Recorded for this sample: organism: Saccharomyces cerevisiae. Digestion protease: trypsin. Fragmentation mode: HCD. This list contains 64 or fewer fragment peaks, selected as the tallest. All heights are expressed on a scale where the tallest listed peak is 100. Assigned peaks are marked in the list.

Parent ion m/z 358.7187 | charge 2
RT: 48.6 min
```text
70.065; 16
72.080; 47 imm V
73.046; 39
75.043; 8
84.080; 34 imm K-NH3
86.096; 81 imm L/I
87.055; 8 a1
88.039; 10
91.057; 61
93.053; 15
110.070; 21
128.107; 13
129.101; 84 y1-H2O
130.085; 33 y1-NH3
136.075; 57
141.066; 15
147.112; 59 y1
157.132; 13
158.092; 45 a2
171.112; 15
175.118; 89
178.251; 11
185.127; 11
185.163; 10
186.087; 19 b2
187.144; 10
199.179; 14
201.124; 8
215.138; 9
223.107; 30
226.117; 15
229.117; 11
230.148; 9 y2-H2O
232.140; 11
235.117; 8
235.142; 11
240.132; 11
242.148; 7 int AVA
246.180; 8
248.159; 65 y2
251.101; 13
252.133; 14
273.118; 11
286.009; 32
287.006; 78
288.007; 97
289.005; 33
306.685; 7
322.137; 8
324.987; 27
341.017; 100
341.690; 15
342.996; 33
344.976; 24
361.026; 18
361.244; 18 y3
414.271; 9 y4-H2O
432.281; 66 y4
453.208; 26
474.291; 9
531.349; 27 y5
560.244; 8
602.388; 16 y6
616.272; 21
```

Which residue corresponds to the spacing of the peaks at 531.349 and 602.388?
With a residue mass of 71.037, alanine (A) matches the gap of 71.039.

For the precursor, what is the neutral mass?
The m/z less the proton mass (1.00728), all multiplied by 2, is 715.423 Da.

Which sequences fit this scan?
{"NAVALTK": "99%"}